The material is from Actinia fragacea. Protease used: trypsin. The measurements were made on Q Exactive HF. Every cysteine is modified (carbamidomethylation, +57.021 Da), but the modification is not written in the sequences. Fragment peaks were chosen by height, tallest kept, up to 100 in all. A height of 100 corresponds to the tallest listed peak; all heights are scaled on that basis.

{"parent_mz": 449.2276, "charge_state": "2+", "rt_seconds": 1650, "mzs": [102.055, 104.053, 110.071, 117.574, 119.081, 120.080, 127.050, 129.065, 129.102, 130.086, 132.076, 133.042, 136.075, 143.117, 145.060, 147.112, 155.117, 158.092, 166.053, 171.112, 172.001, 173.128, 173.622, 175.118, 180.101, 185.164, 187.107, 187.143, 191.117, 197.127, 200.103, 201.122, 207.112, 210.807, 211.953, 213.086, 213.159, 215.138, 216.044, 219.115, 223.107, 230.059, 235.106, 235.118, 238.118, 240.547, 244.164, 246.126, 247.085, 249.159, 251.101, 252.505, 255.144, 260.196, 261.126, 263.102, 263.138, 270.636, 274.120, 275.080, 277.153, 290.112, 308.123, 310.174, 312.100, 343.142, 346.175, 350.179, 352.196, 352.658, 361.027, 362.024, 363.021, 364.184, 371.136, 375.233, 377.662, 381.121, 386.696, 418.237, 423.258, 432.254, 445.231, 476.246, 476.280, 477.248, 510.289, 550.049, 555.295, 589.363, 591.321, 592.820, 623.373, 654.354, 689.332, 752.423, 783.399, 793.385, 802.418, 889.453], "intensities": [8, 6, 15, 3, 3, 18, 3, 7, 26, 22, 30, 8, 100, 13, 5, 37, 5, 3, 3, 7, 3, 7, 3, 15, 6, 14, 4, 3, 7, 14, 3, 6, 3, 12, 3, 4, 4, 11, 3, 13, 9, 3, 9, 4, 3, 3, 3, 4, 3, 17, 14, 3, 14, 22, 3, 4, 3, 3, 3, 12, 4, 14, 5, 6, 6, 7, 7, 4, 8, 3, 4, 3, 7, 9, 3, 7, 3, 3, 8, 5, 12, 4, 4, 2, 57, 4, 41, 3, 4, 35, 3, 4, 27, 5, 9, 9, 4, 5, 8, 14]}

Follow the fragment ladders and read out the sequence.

At charge 2+, a precursor m/z of 449.2276 gives a neutral mass of 896.441 Da.

With water plus a proton (19.018) as the starting point, the y ladder from the C-terminus reads:
y1 147.112: +128.094 = K
y2 260.196: +113.084 = L/I
y3 423.258: +163.062 = Y
y4 510.289: +87.031 = S
y5 623.373: +113.084 = L/I
y6 783.399: +160.026 = C(+57.02)
Subtract the last y ion from the whole peptide (MH+): 114.05 = N

NCLSYLK matches; calculated mass 896.443 Da. Telling L from I takes more than these masses.

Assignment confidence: confident
Ion assignments:
y1-H2O: 129.102
y1-NH3: 130.086
immonium C(cam): 133.042
immonium Y: 136.075
y1: 147.112
a2: 247.085
y2: 260.196
b2: 275.080
internal-LSY-H2O: 346.175
internal-LSY: 364.184
b3-NH3: 371.136
y3: 423.258
y4: 510.289
y5: 623.373
y6: 783.399